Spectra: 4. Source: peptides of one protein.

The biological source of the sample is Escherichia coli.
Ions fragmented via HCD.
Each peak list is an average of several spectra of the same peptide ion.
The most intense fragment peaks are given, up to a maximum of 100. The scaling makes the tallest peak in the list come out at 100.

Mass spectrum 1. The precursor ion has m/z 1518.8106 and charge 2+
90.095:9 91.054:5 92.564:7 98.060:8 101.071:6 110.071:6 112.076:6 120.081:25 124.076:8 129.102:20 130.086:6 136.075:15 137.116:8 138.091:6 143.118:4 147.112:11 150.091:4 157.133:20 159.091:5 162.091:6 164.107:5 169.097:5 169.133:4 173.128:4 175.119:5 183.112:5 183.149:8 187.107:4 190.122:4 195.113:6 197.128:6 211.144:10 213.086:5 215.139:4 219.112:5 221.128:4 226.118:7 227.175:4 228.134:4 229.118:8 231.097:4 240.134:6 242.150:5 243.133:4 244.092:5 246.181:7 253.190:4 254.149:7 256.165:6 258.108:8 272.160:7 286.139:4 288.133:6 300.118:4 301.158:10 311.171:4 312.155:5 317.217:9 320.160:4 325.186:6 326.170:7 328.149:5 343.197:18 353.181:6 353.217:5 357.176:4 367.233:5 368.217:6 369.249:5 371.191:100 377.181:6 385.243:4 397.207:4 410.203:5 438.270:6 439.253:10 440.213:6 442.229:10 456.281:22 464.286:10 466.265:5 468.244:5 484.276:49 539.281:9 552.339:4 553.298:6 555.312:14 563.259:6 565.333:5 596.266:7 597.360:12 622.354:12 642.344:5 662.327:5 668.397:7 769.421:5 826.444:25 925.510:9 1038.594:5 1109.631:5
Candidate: ALDAIIASVTESLKEGDDVALVGFGTFAVK (very strong)
Peak assignments:
120.081 → F immonium
129.102 → y1-18
130.086 → y1-17
147.112 → y1
157.133 → a2
169.097 → int(SV-18)
187.107 → int(SV)
213.086 → int(TE-18)
219.112 → int(FA)
227.175 → int(II)
229.118 → int(LD)
231.097 → int(TE)
246.181 → y2
272.160 → a3
286.139 → int(DVA)
317.217 → y3
320.160 → int(TFA)
343.197 → a4
353.181 → b4-18
369.249 → int(AIIA)
371.191 → b4
377.181 → int(GTFA)
385.243 → int(IIAS)
456.281 → a5
464.286 → y4
466.265 → b5-18
484.276 → b5
565.333 → y5
597.360 → b6
622.354 → y6
668.397 → b7
769.421 → y7
826.444 → y8
925.510 → y9
1038.594 → y10
1109.631 → y11

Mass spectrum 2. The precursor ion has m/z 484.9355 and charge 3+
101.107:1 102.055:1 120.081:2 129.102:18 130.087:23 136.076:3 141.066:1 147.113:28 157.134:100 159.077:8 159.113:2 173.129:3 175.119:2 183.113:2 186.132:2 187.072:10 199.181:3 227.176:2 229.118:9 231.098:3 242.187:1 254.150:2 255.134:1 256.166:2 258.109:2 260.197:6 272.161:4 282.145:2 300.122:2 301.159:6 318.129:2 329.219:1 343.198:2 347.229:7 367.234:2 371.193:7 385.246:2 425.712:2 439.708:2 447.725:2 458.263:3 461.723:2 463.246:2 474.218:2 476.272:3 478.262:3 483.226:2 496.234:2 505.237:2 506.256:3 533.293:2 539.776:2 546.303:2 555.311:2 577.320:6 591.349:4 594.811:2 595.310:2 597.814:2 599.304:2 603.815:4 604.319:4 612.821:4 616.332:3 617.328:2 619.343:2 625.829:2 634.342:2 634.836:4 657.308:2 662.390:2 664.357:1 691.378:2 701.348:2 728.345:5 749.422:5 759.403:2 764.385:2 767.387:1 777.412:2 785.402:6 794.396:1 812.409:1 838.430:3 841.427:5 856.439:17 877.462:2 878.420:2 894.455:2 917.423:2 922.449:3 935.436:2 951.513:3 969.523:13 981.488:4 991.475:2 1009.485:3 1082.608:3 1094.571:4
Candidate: ALDAIIASVTESLK plus a sodium ion in place of a proton (+21.982 Da), site not determined (very strong)
Peak assignments:
101.107 → K immonium
129.102 → y1-18
130.087 → y1-17
141.066 → int(AS-18)
147.113 → y1
157.134 → a2
159.077 → int(AS)
187.072 → int(DA)
199.181 → int(II-28)
227.176 → int(II)
229.118 → int(LD)
242.187 → y2-18
260.197 → y2
272.161 → a3
282.145 → b3-18
329.219 → y3-18
343.198 → a4
347.229 → y3
371.193 → b4
385.246 → int(IIAS)
533.293 → y10-17(2+)
577.320 → y11(2+)
599.304 → y5
625.829 → y12-18(2+)
634.836 → y12(2+)
691.378 → y13(2+)
767.387 → y7-18
785.402 → y7
838.430 → y8-18
856.439 → y8
951.513 → y9-18
969.523 → y9
1082.608 → y10

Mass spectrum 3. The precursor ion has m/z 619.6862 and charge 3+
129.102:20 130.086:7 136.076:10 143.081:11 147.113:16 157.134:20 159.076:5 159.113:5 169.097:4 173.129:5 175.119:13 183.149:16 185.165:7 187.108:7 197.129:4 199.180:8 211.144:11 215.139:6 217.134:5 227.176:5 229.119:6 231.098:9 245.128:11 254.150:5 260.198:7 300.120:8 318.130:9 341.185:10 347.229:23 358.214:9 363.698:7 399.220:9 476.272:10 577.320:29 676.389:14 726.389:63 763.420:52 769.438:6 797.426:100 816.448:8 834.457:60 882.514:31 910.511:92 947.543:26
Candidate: AAAGRALDAIIASVTESLK (very strong)
Peak assignments:
129.102 → y1-18
130.086 → y1-17
143.081 → b2
147.113 → y1
159.076 → int(AS)
159.113 → int(SV-28)
169.097 → int(SV-18)
187.108 → int(SV)
199.180 → int(II-28)
227.176 → int(II)
229.119 → int(LD)
231.098 → int(TE)
260.198 → y2
300.120 → int(TES-18)
318.130 → int(TES)
347.229 → y3
363.698 → b8(2+)
399.220 → b9(2+)
476.272 → y4
577.320 → y5
676.389 → y6
726.389 → b8
763.420 → y7
769.438 → a9
797.426 → b9
816.448 → y8-18
834.457 → y8
882.514 → a10
910.511 → b10
947.543 → y9

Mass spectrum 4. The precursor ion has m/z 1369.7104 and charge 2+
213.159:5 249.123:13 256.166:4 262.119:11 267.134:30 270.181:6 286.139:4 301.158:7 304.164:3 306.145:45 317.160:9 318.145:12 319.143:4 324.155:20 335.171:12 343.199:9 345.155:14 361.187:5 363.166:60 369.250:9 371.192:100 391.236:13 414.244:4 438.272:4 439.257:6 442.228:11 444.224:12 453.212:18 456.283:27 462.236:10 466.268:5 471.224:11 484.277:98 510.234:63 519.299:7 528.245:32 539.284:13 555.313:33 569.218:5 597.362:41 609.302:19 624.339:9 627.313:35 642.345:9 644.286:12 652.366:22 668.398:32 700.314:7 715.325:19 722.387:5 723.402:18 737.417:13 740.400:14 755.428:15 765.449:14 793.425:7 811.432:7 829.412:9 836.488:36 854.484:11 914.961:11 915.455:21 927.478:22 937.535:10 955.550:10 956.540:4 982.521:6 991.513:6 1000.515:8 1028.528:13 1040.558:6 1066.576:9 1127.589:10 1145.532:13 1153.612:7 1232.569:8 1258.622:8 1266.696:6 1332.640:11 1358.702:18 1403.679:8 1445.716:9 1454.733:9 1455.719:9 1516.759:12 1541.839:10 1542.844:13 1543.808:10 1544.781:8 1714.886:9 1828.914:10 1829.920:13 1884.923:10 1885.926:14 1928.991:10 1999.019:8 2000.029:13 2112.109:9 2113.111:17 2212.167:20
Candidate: ALDAIIASVTESLKEGDDVALVGFGTF (very strong)
Peak assignments:
213.159 → int(LV)
249.123 → y2-18
262.119 → int(GFG)
267.134 → y2
270.181 → int(LVG)
286.139 → int(DVA)
304.164 → int(VGF)
306.145 → y3-18
324.155 → y3
343.199 → a4
361.187 → int(VGFG)
363.166 → int(GFGT)
369.250 → int(AIIA)
371.192 → b4
453.212 → y4-18
456.283 → a5
466.268 → b5-18
471.224 → y4
484.277 → b5
510.234 → y5-18
528.245 → y5
597.362 → b6
609.302 → y6-18
627.313 → y6
668.398 → b7
722.387 → y7-18
737.417 → b8-18
740.400 → y7
755.428 → b8
793.425 → y8-18
811.432 → y8
836.488 → b9-18
914.961 → b18(2+)
915.455 → b18(2+) iso1
937.535 → b10-18
955.550 → b10
956.540 → b10 iso1
1066.576 → b11-18
1153.612 → b12-18
1266.696 → b13-18
1541.839 → b15
1542.844 → b15 iso1
1828.914 → b18
1829.920 → b18 iso1
1884.923 → y18
1885.926 → y18 iso1
1999.019 → b20
2000.029 → b20 iso1
2112.109 → b21
2113.111 → b21 iso1

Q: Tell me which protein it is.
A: DNA-binding protein HU-beta (hupB, P0ACF4).

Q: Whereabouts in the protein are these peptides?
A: AAAGRALDAIIASVTESLK (19-37), ALDAIIASVTESLK (24-37), ALDAIIASVTESLKEGDDVALVGFGTF (24-50), ALDAIIASVTESLKEGDDVALVGFGTFAVK (24-53).

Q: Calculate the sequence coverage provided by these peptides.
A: 39% coverage, from 35 of 90 residues.